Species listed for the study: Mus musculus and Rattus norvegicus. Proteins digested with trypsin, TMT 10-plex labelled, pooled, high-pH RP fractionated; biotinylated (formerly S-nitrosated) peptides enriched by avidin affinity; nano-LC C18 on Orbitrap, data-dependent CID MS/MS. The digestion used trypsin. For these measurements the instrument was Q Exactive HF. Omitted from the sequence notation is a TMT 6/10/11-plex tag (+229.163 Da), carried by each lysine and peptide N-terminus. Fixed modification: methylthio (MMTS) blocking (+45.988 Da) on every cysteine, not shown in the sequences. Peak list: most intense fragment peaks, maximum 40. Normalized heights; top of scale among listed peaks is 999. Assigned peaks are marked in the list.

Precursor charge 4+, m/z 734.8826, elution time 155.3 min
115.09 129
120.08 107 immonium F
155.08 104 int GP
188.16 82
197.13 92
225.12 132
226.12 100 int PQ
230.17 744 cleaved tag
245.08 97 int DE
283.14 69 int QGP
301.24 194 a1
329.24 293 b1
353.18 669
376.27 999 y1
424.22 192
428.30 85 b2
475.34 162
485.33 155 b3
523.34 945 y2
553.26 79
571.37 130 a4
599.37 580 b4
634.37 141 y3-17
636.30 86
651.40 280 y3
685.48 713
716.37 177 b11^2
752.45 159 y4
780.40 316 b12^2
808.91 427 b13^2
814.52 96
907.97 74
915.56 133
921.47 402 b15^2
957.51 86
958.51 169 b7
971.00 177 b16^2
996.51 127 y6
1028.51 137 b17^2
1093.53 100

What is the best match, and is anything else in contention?
VVGNPFDSRTEQGPQVDETQFK
Match probability: 0.99

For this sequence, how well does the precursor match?
The deviation from the calculated m/z of 734.8843 is -2.3 ppm.

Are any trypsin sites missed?
After R9; 1 in total.

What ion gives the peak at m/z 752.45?
m/z 752.45 corresponds to y4, i.e. the last 4 residues (TQFK), charge 1+.